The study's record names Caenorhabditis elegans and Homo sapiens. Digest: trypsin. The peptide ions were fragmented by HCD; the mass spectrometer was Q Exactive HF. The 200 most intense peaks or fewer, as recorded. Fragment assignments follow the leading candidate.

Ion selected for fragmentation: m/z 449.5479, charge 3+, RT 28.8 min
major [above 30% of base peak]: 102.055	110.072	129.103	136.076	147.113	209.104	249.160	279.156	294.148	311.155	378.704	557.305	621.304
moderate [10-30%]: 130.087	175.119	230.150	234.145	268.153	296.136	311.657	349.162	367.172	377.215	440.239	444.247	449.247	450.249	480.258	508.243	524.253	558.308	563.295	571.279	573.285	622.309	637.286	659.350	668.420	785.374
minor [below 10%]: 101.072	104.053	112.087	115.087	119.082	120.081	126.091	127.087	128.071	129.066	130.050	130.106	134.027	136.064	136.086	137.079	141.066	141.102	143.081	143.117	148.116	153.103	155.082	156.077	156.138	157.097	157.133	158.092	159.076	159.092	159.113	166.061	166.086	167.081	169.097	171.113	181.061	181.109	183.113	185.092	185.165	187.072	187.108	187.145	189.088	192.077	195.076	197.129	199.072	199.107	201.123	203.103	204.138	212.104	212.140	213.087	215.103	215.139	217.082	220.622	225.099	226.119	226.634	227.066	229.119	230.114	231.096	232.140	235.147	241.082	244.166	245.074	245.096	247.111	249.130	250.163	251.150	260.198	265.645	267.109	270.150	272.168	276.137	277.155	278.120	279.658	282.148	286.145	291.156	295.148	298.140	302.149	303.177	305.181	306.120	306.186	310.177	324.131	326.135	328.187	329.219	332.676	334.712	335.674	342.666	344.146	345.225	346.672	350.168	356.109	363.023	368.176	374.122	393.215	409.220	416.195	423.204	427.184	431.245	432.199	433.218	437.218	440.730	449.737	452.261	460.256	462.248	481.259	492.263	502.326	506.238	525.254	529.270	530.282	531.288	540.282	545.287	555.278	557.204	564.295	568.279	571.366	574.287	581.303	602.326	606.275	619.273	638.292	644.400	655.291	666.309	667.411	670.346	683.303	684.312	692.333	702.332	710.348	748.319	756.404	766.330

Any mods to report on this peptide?
Yes, this peptide carries oxidation on M11.

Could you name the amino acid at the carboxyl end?
K = lysine.

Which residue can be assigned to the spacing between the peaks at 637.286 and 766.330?
Gap: 129.044 | Match: glutamate (E) | Residue mass: 129.043

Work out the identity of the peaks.
102.055  imm E
209.104  b2
110.072  imm H
147.113  y1
129.103  y1-H2O
294.148  y2
367.172  b4
480.258  b5
349.162  b4-H2O
230.150  y2-CH4SO
296.136  b3
130.087  y1-NH3
508.243  y4
563.295  b6-H2O
573.285  y5-CH4SO
637.286  y5
444.247  y4-CH4SO
452.261  a5
393.215  y3
329.219  y3-CH4SO
181.109  a2
766.330  y6
350.168  b4-H2O M+1
702.332  y6-CH4SO
619.273  y5-H2O
356.109  int EED-H2O
638.292  y5 M+1
368.176  b4 M+1
462.248  b5-H2O
581.303  b6
282.148  b6-H2O++
481.259  b5 M+1
748.319  y6-H2O
148.116  y1 M+1
344.146  int EDV
276.137  y2-H2O
326.135  int EDV-H2O
291.156  b6++
692.333  b7-H2O
104.053  imm M
564.295  b6-H2O M+1
130.106  y1-H2O M+1
409.220  int HSAL
295.148  y2 M+1
346.672  b7-H2O++
374.122  int EED
574.287  y5-CH4SO M+1
710.348  b7

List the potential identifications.
AHSALTEEDVM(+15.99)K
Match confidence: 99%
Competing matches: -